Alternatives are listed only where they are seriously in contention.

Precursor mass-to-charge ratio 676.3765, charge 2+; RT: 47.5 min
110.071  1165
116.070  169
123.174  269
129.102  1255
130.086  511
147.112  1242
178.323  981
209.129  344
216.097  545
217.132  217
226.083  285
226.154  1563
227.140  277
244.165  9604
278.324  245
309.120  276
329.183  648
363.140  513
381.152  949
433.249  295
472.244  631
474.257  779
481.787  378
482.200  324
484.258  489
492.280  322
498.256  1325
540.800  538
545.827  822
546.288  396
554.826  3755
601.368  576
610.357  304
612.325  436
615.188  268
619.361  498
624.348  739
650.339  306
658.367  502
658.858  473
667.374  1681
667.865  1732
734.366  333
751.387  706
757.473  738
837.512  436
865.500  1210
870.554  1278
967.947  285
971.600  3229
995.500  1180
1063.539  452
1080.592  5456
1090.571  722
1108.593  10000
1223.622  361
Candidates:
* NEHTIRPFIPK 99%
Theoretical neutral mass: 1350.7408 Da
Mass error: -1.8 ppm
Intensity explained: 81%
Bond coverage: 9 of 10
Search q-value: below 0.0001
Neutral mass: 1350.738 Da
Marked peaks:
110.071  1165 (imm H)
116.070  169 (?)
123.174  269 (?)
129.102  1255 (y_1-H2O)
130.086  511 (y_1-NH3)
147.112  1242 (y_1)
178.323  981 (?)
209.129  344 (?)
216.097  545 (a_2)
217.132  217 (?)
226.083  285 (b_2-H2O)
226.154  1563 (y_2-H2O)
227.140  277 (y_2-NH3)
244.165  9604 (y_2)
278.324  245 (?)
309.120  276 (?)
329.183  648 (?)
363.140  513 (b_3-H2O)
381.152  949 (b_3)
433.249  295 (?)
472.244  631 (?)
474.257  779 (?)
481.787  378 (?)
482.200  324 (b_4)
484.258  489 (?)
492.280  322 (?)
498.256  1325 (b_8++)
540.800  538 (?)
545.827  822 (y_9-H2O++)
546.288  396 (b_9-NH3++)
554.826  3755 (y_9++)
601.368  576 (y_5)
610.357  304 (y_10-H2O++)
612.325  436 (?)
615.188  268 (?)
619.361  498 (y_10++)
624.348  739 (?)
650.339  306 (?)
658.367  502 (?)
658.858  473 (?)
667.374  1681 (parent-H2O++)
667.865  1732 (parent-NH3++)
734.366  333 (b_6-NH3)
751.387  706 (b_6)
757.473  738 (y_6)
837.512  436 (?)
865.500  1210 (?)
870.554  1278 (y_7)
967.947  285 (?)
971.600  3229 (y_8)
995.500  1180 (b_8)
1063.539  452 (?)
1080.592  5456 (a_9)
1090.571  722 (b_9-H2O)
1108.593  10000 (b_9)
1223.622  361 (?)

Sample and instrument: The study's record names Yarrowia lipolytica and Rhodotorula toruloides. Peptides were produced with trypsin as the protease. Fragmentation was carried out by HCD.